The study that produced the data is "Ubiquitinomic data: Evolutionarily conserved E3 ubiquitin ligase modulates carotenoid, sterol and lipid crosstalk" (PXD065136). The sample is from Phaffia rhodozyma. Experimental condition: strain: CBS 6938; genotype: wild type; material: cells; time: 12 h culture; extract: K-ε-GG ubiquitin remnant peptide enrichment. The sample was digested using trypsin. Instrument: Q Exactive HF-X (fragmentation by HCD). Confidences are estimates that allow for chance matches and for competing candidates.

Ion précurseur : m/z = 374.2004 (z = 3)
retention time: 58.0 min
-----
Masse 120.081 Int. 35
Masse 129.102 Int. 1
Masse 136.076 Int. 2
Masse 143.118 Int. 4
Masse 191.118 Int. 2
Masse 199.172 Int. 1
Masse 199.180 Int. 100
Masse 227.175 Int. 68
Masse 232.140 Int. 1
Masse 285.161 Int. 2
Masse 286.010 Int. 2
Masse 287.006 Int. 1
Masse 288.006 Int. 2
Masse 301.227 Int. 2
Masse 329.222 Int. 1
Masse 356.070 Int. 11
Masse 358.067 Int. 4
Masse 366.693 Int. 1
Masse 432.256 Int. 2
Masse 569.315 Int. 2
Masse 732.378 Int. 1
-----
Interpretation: GLAFYHSLGR [highly likely]
PTMs: none; Formula: C52H77N15O13; Error: -2.8 ppm; Explained intensity: 20%; Bonds covered: 4 of 9; Protein: Vacuolar assembly/sorting protein VPS8 (A0A0F7SKX7); Protein positions: 467-476
Fragment matches:
imm. F	120.081
imm. Y	136.076
a2	143.118
y2	232.140
y5^2	285.161
y6^2	366.693
y4	432.256
y5	569.315
y6	732.378